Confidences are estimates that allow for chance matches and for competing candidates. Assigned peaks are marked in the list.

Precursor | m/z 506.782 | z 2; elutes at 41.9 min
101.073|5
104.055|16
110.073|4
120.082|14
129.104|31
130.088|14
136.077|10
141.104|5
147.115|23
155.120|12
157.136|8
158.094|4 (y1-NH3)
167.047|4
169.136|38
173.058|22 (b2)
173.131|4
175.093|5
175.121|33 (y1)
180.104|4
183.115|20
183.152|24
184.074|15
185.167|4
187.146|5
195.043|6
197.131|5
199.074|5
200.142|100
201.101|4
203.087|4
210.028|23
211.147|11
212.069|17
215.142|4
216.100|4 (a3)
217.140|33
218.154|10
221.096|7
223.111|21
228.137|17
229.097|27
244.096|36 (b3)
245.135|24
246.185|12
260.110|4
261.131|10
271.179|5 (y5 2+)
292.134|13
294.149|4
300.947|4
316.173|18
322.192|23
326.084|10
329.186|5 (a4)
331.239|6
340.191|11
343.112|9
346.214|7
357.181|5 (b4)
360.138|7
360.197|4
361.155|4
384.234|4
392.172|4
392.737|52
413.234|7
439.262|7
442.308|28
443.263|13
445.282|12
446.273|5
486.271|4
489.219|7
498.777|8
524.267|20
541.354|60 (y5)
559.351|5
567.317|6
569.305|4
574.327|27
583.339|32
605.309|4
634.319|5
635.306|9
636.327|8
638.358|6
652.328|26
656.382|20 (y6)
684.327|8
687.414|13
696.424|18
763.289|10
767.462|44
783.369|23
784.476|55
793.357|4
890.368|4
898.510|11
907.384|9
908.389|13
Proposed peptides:
1) N[Deamidated]GAIDPVIGR - 55%

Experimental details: Sample conditions: material: bacterial cells; medium: meat simulation medium; time: exponential growth phase. Proteolytic enzyme: trypsin. MS2 spectra: HCD, acquired on Q Exactive HF-X.